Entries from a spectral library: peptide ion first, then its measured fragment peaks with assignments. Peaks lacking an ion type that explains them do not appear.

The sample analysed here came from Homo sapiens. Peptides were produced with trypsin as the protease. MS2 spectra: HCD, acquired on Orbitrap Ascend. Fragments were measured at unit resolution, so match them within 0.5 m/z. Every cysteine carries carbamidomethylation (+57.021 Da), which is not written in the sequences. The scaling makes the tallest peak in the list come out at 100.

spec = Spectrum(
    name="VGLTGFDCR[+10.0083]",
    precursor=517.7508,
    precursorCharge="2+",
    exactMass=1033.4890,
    msms=[(120.05,9,"imm. F"),(129.10,11,"a2"),(157.04,12,"b2"),(185.13,11,"y1"),(270.08,5,"b3"),(327.12,7,"y2-H2O"),(345.15,58,"y2"),(374.17,5,"y6-H2O^2"),(383.08,9,"y6^2"),(430.69,7,"y7-H2O^2"),(459.24,13,"y8-H2O^2"),(460.20,10,"y3"),(607.23,13,"y4"),(646.24,6,"y5-H2O"),(664.35,84,"y5"),(747.39,8,"y6-H2O"),(765.36,100,"y6"),(766.18,6,"y6 isotope"),(878.42,16,"y7"),(917.39,8,"y8-H2O"),(935.46,61,"y8")]
)
ID confidence: very strong

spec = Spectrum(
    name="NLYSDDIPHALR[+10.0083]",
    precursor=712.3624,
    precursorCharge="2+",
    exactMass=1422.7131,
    msms=[(136.06,34,"imm. Y"),(200.17,75,"a2"),(228.10,22,"b2"),(391.15,26,"b3"),(603.47,96,"y5"),(716.49,61,"y6"),(831.52,33,"y7"),(946.51,22,"y8"),(1033.60,100,"y9"),(1196.60,81,"y10")]
)
ID confidence: very strong

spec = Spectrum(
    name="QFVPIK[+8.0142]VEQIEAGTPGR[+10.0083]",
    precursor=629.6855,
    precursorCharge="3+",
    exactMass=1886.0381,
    msms=[(185.18,28,"y1"),(258.15,36,"b2-H2O"),(497.28,32,"y5"),(530.38,31,"b9-H2O^2"),(568.32,65,"y6"),(697.47,100,"y7"),(698.39,37,"y7 isotope"),(703.58,30,"b6-H2O"),(756.99,71,"y14^2"),(806.51,33,"y15^2"),(810.61,56,"y8"),(1067.48,30,"y10")]
)
ID confidence: very strong